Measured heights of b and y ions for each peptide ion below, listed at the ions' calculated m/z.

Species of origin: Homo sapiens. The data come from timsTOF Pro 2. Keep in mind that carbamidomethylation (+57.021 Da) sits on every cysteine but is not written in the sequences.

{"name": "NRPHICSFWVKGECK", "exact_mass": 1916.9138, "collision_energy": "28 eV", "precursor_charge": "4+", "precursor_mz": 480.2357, "mz_values": [247.107, 307.143, 368.204, 389.693, 433.208, 436.186, 493.208, 505.263, 506.743, 618.347, 621.302, 720.371, 778.378, 865.410, 1012.478, 1053.519, 1198.557], "intensity_values": [43.5, 47.8, 32.6, 100.0, 47.8, 25.0, 34.8, 32.6, 58.7, 28.3, 25.0, 47.8, 10.9, 29.3, 26.1, 69.6, 26.1], "annotation": ["y4^2", "y2", "b3", "b6^2", "b7^2", "y3", "y4", "b4", "b8^2", "b5", "y5", "y6", "b6", "b7", "b8", "y8", "b9"]}

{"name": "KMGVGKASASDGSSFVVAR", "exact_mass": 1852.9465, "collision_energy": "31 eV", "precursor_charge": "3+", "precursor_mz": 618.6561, "mz_values": [317.164, 345.224, 380.213, 415.731, 416.233, 444.293, 459.247, 469.241, 473.254, 516.761, 545.271, 591.361, 601.349, 632.304, 672.386, 678.393, 719.868, 755.372, 759.418, 765.425, 797.913, 822.447, 830.455, 840.425, 863.433, 917.487, 937.474, 1024.506, 1095.543, 1182.575, 1253.612], "intensity_values": [34.4, 41.4, 59.6, 100.0, 47.5, 58.6, 37.4, 12.1, 11.1, 75.8, 46.5, 62.6, 43.4, 43.4, 47.5, 49.5, 52.5, 22.2, 61.6, 52.5, 60.6, 58.6, 33.3, 37.4, 22.2, 10.1, 33.3, 42.4, 34.4, 53.5, 24.2], "annotation": ["b3", "y3", "b8^2", "b9^2", "b4", "y4", "b10^2", "y9^2", "b5", "b11^2", "b12^2", "y5", "b6", "b14^2", "b7", "y6", "y15^2", "b16^2", "b8", "y7", "y17^2", "y8", "b9", "b18^2", "y18^2", "b10", "y9", "y10", "y11", "y12", "y13"]}

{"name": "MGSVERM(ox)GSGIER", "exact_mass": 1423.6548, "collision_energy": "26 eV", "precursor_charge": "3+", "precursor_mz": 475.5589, "mz_values": [304.162, 461.232, 525.753, 575.288, 618.321, 618.804, 647.314], "intensity_values": [25.0, 28.4, 32.8, 46.6, 8.6, 42.2, 100.0], "annotation": ["y2", "y8^2", "y9^2", "y10^2", "y6", "y11^2", "y12^2"]}